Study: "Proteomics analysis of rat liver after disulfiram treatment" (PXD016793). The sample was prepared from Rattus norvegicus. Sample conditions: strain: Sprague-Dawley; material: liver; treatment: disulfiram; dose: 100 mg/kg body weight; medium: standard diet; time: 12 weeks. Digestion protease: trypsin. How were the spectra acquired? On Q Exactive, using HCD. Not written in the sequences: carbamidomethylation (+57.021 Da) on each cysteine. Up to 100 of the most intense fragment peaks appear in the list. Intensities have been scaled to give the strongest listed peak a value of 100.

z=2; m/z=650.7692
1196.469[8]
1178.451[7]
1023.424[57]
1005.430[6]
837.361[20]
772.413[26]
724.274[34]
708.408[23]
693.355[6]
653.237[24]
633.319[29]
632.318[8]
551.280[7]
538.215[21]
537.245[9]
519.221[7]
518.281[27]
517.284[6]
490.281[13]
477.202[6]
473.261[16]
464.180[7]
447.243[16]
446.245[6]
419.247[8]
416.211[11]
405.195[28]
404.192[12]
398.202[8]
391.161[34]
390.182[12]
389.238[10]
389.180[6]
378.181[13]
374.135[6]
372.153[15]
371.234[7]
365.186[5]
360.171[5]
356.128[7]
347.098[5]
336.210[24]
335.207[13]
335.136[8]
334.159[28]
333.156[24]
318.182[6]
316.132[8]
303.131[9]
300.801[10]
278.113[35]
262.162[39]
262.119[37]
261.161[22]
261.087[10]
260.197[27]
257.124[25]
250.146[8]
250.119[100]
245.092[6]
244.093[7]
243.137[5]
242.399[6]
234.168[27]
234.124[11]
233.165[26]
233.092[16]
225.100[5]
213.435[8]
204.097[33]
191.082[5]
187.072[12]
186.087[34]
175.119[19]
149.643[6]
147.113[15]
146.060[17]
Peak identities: 250.119 -> a2, 1023.424 -> y9, 278.113 -> b2, 724.274 -> y6, 653.237 -> y5, 538.215 -> y4, 837.361 -> y7, 147.113 -> y1, 378.181 -> y3, 261.087 -> b2-NH3, 335.136 -> b3, 464.180 -> b4, 360.171 -> y3-H2O
Plausible peptides:
1) NYGELADCCAK (99%)
Calculated mass: 1299.5224 Da; Cleavages seen: 8 of 10; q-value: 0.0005; Protein: Albumin (Alb, P02770); Residues: 107-117; Observed mass: 1299.524 Da